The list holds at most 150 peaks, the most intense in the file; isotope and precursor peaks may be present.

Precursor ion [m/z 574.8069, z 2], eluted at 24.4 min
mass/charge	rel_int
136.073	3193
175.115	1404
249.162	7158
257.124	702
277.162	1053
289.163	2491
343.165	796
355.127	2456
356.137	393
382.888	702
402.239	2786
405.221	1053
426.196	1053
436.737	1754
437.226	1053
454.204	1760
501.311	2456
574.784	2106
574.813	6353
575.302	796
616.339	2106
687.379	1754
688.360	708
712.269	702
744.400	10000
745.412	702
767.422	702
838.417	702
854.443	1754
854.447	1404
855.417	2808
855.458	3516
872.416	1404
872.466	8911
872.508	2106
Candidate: YIQGADVINR, 99%
PTMs: none
Formula: C50H81N15O16
Share of listed intensity explained: 60%
From protein: Glycerol dehydrogenase (gldA, P0A9S5)
Taxon: Escherichia coli
Neutral mass: 1147.599 Da
Order not shown by the fragments: Y1-I2, N9-R10
Annotation: 289.163 = y(2) +NR, 402.239 = y(3) +I, 501.311 = y(4) +V, 616.339 = y(5) +D, 687.379 = y(6) +A, 744.400 = y(7) +G, 872.466 = y(8) +Q, 436.737 = y(8)^2+, 405.221 = b(3) +YIQ, 854.447 = y(8)-H2O, 855.417 = y(8)-NH3, 249.162 = a(2), 257.124 = internal QGA, 136.073 = Imm-Y

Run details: Peptides were produced with trypsin as the protease. Instrument used: TripleTOF 5600.